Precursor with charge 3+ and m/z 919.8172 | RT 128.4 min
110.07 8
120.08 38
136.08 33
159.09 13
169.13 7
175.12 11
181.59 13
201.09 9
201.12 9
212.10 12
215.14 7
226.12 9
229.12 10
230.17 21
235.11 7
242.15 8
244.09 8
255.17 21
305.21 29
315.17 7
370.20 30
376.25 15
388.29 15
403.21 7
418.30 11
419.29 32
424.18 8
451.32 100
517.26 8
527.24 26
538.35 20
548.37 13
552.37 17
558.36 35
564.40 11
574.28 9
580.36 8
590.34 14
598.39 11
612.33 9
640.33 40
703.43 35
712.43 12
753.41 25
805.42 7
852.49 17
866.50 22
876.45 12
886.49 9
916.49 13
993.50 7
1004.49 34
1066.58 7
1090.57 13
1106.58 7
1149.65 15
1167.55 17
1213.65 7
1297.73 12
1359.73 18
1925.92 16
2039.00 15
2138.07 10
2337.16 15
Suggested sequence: (tmtpro)-AC(triox)LLIAEMSSAGSLATGNYTK(tmtpro)
Match probability: 40%
Not ruled out: none in contention
Identified fragments: Imm-Y (136.08), whole tag (305.21), b1 (376.25), y1 (451.32), b2 (527.24), y2 (552.37), a3 (612.33), b3 (640.33), b4 (753.41), b5 (866.50), y5 (886.49), b7 (1066.58)

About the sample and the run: Material from Mus musculus was analysed. Conditions of this sample: material: chondrocytes; extract: total protein (unenriched); fraction: 01. Proteins were digested with trypsin. Which instrument? Orbitrap Fusion Lumos.